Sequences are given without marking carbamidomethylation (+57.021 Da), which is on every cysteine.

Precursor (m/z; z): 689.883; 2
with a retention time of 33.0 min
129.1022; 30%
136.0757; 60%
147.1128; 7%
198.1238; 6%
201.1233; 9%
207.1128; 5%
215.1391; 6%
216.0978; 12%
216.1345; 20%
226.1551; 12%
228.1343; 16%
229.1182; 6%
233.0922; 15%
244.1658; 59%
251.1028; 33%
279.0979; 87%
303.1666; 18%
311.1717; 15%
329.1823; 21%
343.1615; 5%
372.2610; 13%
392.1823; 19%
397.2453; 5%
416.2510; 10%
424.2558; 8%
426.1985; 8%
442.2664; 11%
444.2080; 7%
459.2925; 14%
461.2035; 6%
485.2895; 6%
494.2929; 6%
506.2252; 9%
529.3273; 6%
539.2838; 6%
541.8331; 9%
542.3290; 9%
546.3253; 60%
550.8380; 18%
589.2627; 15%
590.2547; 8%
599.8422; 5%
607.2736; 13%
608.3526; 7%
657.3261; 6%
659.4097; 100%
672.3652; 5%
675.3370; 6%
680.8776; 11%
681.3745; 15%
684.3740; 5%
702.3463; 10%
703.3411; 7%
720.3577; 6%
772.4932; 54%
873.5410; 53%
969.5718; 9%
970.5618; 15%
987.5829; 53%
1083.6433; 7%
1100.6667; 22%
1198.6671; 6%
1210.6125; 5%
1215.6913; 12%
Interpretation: YDLNTIISSKPK (0.99)
Modified residues: none | Bonds covered: 11 of 11 | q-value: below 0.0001 | Measured neutral mass: 1377.751 Da
Peak identities:
147.11  y1+
244.17  y2+
372.26  y3+
459.29  y4+
546.33  y5+
659.41  y6+
772.49  y7+
873.54  y8+
987.58  y9+
494.29  y9++
1100.67  y10+
550.84  y10++
1215.69  y11+
608.35  y11++
279.10  b2+
392.18  b3+
506.23  b4+
607.27  b5+
720.36  b6+
129.10  y1-H2O+
226.16  y2-H2O+
442.27  y4-NH3+
969.57  y9-H2O+
970.56  y9-NH3+
485.29  y9-H2O++
1083.64  y10-NH3+
541.83  y10-H2O++
542.33  y10-NH3++
1198.67  y11-NH3+
599.84  y11-NH3++
589.26  b5-H2O+
702.35  b6-H2O+
251.10  a2+
680.88  precursor-H2O++
681.37  precursor-NH3++
198.12  SK-H2O internal
201.12  IS internal
215.14  TI internal
216.10  NT internal
216.13  SK internal
228.13  LN internal
229.12  DL internal
303.17  SSK internal
311.17  LNT-H2O internal
329.18  LNT internal
343.16  DLN internal
416.25  ISSK internal
444.21  DLNT internal
136.08  immonium Y

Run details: Sampled organism(s): Arabidopsis thaliana. The sample: material: whole seedlings; time: 11 days old. Proteolytic enzyme: trypsin. Precursors were fragmented using HCD; instrument: Orbitrap Fusion Lumos.